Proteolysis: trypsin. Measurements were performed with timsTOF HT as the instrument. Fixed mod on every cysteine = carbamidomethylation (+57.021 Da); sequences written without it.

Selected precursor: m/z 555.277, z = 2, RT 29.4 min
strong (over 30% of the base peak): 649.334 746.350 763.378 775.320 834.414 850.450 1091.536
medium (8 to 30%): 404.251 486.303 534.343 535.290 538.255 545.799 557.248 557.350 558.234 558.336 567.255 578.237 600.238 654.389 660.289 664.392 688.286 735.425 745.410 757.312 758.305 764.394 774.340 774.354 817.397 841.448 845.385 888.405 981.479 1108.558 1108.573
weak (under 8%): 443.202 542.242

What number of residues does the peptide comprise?
A total of 10 residues.

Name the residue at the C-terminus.
Lysine [K].

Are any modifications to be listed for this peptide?
None to report.

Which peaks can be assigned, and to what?
404.25: y4
443.20: b4-H2O
535.29: y5
557.25: b5-H2O
558.23: b5-NH3
649.33: y6
688.29: b6-H2O
746.35: y7-NH3
763.38: y7
775.32: b7-H2O
834.41: y8
888.41: b8-H2O
981.48: y9

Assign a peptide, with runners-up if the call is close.
QFANNMSLGK
Certainty: 0.99

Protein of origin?
Zinc metalloprotease (D1632_04510, A0A3M7LD45), residues 73 to 82; number of other genes with the same peptide: 1.

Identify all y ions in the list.
y4, y5, y6, y7, y8 and y9.

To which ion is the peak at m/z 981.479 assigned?
m/z 981.479 is due to y9, that is, the last 9 residues (FANNMSLGK), charge 1+.

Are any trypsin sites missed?
The peptide contains none.